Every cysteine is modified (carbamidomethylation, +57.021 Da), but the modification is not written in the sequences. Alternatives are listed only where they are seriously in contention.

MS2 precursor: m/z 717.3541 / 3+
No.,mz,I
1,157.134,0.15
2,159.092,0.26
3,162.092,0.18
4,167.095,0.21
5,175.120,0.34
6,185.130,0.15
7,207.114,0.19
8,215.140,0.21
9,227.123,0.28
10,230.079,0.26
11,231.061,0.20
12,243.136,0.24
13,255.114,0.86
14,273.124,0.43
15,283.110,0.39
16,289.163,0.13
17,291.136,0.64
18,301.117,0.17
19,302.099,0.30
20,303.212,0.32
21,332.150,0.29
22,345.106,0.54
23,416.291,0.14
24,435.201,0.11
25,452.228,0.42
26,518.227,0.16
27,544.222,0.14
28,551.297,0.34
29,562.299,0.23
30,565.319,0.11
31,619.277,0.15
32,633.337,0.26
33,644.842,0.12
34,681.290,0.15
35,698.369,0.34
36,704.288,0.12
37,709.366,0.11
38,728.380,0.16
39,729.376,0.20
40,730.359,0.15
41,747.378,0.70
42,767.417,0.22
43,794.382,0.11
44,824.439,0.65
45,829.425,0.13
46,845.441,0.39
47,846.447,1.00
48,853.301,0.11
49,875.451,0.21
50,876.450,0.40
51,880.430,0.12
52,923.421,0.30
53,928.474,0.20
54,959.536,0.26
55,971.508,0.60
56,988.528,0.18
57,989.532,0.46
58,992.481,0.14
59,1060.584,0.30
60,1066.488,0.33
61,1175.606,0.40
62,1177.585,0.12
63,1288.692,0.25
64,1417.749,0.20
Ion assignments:
NDA internal 301.117
y2 303.212
y5 562.299
y6 633.337
y12^2+ 644.842
y13^2+ 709.366
y7-18 729.376
y7-17 730.359
y7 747.378
y8-17 829.425
y8 846.447
y9 959.536
y10 1060.584
y11 1175.606
y12 1288.692
y13 1417.749
Peptide call: (carb)-EFNDALELDTIVNASGDRK (0.70)

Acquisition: The sample derives from Bombyx mori. Sample conditions: material: whole animal; time: egg, freshly laid (white); stage: egg. Cleavage enzyme: trypsin. Fragmentation: HCD; instrument: Orbitrap Exploris 480.